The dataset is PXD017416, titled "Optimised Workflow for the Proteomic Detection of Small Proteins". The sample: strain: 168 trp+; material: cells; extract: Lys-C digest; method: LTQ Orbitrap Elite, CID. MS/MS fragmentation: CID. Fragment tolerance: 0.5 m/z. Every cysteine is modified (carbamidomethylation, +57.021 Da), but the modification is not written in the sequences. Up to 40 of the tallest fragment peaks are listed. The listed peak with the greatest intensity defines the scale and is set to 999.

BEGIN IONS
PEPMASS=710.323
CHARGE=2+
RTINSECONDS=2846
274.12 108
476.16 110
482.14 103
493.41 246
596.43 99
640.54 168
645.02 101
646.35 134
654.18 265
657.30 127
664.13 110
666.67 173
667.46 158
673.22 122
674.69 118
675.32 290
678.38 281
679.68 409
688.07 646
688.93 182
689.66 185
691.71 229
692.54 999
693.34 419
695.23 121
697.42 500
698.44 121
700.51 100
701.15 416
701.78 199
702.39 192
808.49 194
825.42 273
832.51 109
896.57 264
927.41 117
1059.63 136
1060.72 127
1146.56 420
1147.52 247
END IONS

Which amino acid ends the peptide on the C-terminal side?
Lysine, K.

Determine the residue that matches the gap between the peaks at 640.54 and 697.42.
Subtraction gives 56.88, which matches the residue mass of glycine (G) (57.02).

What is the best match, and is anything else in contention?
- ICSYAQGFAQM[+15.9949]K, probability 99%

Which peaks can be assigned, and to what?
274.12 is b2, 493.41 is y4, 640.54 is y5, 645.02 is y11-H2O^2, 654.18 is y11^2, 697.42 is y6, 698.44 is y6 M+1, 701.15 is p-H2O^2, 808.49 is y7-NH3, 825.42 is y7, 896.57 is y8, 927.41 is b8, 1059.63 is y9, 1146.56 is y10, 1147.52 is y10 M+1

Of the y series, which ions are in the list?
y4, y5, y6, y7, y8, y9, y10 and y11.

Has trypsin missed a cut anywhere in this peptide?
There are none.

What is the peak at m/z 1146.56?
m/z 1146.56 is due to y10, that is, the last 10 residues (SYAQGFAQMK), charge 1+.